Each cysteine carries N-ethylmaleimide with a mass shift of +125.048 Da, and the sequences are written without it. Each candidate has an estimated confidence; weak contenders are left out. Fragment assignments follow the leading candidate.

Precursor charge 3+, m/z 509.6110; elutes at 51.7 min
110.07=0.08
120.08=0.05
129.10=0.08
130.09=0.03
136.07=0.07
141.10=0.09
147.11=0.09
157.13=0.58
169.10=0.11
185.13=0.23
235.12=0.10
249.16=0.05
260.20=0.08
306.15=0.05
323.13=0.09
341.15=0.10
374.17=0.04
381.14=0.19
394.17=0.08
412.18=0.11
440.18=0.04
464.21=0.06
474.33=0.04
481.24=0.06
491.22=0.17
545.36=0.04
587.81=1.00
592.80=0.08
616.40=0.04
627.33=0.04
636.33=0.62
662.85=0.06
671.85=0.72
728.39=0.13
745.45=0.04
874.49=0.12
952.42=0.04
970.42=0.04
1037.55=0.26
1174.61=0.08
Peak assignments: 147.11 is y1 +K; 260.20 is y2 +L; 474.33 is y4 +TI; 545.36 is y5 +A; 616.40 is y6 +A; 745.45 is y7 +E; 874.49 is y8 +E; 1037.55 is y9 +Y; 1174.61 is y10 +H; 587.81 is y10²⁺; 636.33 is y11²⁺ +P; 671.85 is y12²⁺ +A; 728.39 is y13²⁺ +L; 185.13 is b2 +AL; 129.10 is y1-H2O; 130.09 is y1-NH3; 627.33 is y11-H2O²⁺; 662.85 is y12-H2O²⁺; 157.13 is a2; 141.10 is int(AP-CO); 169.10 is int(AP); 235.12 is int(PH); 306.15 is int(APH); 110.07 is H immonium; 136.07 is Y immonium
Putative IDs: {"ALAPHYEEAATILK": "firm"}
Theoretical neutral mass: 1525.8140 Da
Precursor mass error: -1.9 ppm
Share of listed intensity explained: 80%
Bond coverage: 12 of 13
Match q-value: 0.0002
Measured neutral mass: 1525.811 Da

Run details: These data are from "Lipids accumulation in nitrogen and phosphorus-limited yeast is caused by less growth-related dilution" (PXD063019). Species in the dataset: Yarrowia lipolytica and Rhodotorula toruloides. Sample details: strain: IFO0880; material: cells; method: label-free data-dependent acquisition, Orbitrap Fusion Lumos. Digestion: trypsin. The fragments were produced by HCD.